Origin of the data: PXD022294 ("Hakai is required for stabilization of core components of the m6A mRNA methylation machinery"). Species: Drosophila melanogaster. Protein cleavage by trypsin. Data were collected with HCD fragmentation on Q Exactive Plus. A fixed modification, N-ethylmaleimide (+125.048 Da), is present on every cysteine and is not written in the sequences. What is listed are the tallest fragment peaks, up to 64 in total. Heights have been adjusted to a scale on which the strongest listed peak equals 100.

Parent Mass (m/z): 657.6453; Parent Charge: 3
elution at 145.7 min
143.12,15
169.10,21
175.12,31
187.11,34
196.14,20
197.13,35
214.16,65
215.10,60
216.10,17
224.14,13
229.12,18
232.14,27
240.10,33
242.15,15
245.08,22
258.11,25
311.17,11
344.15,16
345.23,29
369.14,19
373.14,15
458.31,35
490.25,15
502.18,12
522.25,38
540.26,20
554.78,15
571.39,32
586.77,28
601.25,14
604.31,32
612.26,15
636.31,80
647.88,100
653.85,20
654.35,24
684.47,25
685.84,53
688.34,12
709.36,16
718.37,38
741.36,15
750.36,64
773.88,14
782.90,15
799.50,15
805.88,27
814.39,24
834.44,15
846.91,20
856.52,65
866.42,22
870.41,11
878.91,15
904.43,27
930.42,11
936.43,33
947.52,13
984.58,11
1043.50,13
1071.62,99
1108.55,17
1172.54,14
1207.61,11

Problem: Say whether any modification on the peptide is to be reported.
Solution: Yes. To report: oxidation on M10 and oxidation on M14.

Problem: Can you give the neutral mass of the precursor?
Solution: Taking the proton mass 1.00728 off the m/z and then multiplying by 3 gives 1969.914 Da.

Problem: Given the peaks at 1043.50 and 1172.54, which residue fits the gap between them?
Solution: For a gap of 129.04, the match is glutamate (E), with residue mass 129.04.

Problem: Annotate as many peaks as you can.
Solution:
175.12: y1 +R
540.26: y4 +FM[Oxidation]A
930.42: y7 +M[Oxidation]DK
1043.50: y8 +I
522.25: y8 2+
1172.54: y9 +E
586.77: y9 2+
636.31: y10 2+ +V
685.84: y11 2+ +V
750.36: y12 2+ +E
814.39: y13 2+ +Q
878.91: y14 2+ +E
936.43: y15 2+ +D
215.10: b2 +VD
344.15: b3 +E
601.25: b5 +QE
866.42: y7-CH4SO
490.25: y8-CH4SO 2+
1108.55: y9-CH4SO
554.78: y9-CH4SO 2+
1207.61: y10-CH4SO
604.31: y10-CH4SO 2+
653.85: y11-CH4SO 2+
718.37: y12-CH4SO 2+
741.36: y12-H2O 2+
805.88: y13-NH3 2+
846.91: y14-CH4SO 2+
904.43: y15-CH4SO 2+
187.11: a2
373.14: int. DEQ
502.18: int. DEQE
654.35: y11-CH4SO 2+ 13C

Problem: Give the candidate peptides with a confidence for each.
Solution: VDEQEVVEIM[Oxidation]DKFM[Oxidation]AR
Certainty: 99%
Could also be: n/a
Likely also present: QISQGDIILLGR, 2+, precursor 656.88. Ions: y2 232.14, b2 242.15, y3 345.23, y4 458.31, y5 571.39, y6 684.47, y7 799.50, y8 856.52, y9 984.58, y10 1071.62